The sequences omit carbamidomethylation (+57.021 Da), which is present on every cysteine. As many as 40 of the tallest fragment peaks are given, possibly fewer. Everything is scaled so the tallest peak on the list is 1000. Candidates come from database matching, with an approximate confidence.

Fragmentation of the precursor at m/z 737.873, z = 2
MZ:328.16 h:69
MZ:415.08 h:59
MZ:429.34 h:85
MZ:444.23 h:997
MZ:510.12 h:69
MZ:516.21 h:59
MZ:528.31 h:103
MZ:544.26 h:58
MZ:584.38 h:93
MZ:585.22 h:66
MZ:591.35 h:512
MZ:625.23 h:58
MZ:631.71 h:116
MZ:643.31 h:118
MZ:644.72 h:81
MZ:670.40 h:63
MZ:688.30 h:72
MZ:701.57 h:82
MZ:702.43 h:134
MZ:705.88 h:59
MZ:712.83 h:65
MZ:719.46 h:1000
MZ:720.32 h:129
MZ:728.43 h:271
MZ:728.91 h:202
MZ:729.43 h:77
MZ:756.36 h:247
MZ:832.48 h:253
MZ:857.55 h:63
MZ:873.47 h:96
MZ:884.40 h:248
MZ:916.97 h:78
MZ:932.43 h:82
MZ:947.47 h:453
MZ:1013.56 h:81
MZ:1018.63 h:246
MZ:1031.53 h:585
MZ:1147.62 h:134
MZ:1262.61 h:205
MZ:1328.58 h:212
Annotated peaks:
328.16: b3
429.34: a4
444.23: y4
528.31: b5
591.35: y5
625.23: b6-18
631.71: y11^2+
643.31: b6
688.30: y12^2+
702.43: y6-17
719.46: y6
720.32: y6 isotope
728.43: a7
728.91: p-18^2+
756.36: b7
832.48: y7
884.40: b8
947.47: y8
1013.56: b9-18
1018.63: y9
1031.53: b9
1147.62: y10
1262.61: y11
1328.58: b12
Assignment: VLDEADIQM[Oxidation]PSIK
Reliability: 99%
Not ruled out: none found
Mods: oxidation on M9 | Chemical formula: C63H107N15O23S | Monoisotopic mass: 1473.7385 Da | Source protein: Malonyl-CoA:ACP transacylase (MAT) domain-containing protein (AB1Y20_014142, A0AB34IFB6) | Location: 382-394 | Protein's organism: Prymnesium parvum | Order not fixed by the main ion series: P10-I12

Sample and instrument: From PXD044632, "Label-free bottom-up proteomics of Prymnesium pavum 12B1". Sample: Prymnesium parvum. Sample conditions: strain: 12B1; material: lyophilized cell pellet; extract: tryptic peptides (urea/SDS lysate). Digestion: trypsin. The peptide ions were fragmented by CID; the mass spectrometer was Orbitrap Fusion. Expect fragment mass errors of up to 0.5 m/z.